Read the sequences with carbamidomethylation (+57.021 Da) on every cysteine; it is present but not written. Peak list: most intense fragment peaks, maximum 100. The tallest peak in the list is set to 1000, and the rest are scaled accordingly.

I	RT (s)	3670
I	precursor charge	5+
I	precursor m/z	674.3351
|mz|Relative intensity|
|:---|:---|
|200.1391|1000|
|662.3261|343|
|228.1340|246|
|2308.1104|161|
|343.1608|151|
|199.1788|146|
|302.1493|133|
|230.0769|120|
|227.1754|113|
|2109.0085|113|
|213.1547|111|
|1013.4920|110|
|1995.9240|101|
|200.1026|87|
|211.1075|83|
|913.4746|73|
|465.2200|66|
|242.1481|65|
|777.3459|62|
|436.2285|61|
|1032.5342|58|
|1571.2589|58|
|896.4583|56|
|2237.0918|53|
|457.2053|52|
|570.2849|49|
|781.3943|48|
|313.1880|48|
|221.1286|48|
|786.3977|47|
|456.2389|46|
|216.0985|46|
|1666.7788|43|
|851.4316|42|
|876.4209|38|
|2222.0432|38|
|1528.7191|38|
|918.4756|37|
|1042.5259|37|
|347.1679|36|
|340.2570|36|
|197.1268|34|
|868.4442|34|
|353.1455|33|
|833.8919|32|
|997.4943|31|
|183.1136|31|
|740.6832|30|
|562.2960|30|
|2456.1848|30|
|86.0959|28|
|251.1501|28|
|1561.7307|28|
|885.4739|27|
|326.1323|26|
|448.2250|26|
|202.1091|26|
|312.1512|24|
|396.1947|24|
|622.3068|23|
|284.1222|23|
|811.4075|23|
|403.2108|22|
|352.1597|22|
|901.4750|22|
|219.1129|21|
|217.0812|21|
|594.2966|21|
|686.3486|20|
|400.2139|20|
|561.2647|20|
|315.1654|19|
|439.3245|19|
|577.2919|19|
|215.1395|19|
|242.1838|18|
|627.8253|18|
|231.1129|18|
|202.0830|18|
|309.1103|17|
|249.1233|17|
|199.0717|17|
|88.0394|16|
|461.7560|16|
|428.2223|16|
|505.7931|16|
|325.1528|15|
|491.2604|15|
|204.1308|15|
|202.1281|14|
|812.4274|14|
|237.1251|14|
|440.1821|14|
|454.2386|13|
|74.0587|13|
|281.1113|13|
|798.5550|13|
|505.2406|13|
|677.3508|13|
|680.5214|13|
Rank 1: NLDNIKNTFAQLSELHCDKLHVDPENFR - very strong, 99%
Modifications: only the fixed ones; Theoretical neutral mass: 3366.6415 Da; Precursor mass error: -0.7 ppm; Matched intensity: 69%; Backbone bonds with an ion: 17 of 27; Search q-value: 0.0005
Fragment annotation:
immonium T 74.0587
immonium L/I 86.0959
immonium D 88.0394
int(SE-H2O) 199.0717
int(AQ) 200.1026
a2 200.1391
int(DN-CO) 202.0830
b2-NH3 211.1075
int(NT) 216.0985
int(SE) 217.0812
int(FA) 219.1129
int(TF-CO) 221.1286
b2 228.1340
int(DN) 230.0769
int(TF-H2O) 231.1129
int(QL) 242.1481
int(IK) 242.1838
int(TF) 249.1233
int(LH) 251.1501
int(AQL) 313.1880
a3 315.1654
b3-H2O 325.1528
b3-NH3 326.1323
b3 343.1608
int(FAQ) 347.1679
int(HVD) 352.1597
y3 436.2285
b4-NH3 440.1821
b4 457.2053
int(KNTF) 491.2604
b5 570.2849
y10^2 627.8253
y5 662.3261
y6 777.3459
b14-NH3^2 786.3977
b7 812.4274
y13^2 833.8919
b15^2 851.4316
y7 876.4209
a8 885.4739
b8-NH3 896.4583
b8 913.4746
y8 1013.4920
b9-H2O 1042.5259
y26-H2O^2 1561.7307
y13 1666.7788
y16 1995.9240
y17 2109.0085
y18 2237.0918
y19 2308.1104

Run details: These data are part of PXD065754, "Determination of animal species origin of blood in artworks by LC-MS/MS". Sample conditions: extract: tryptic peptide digest. Proteolysis: trypsin. The peptides were measured on timsTOF HT.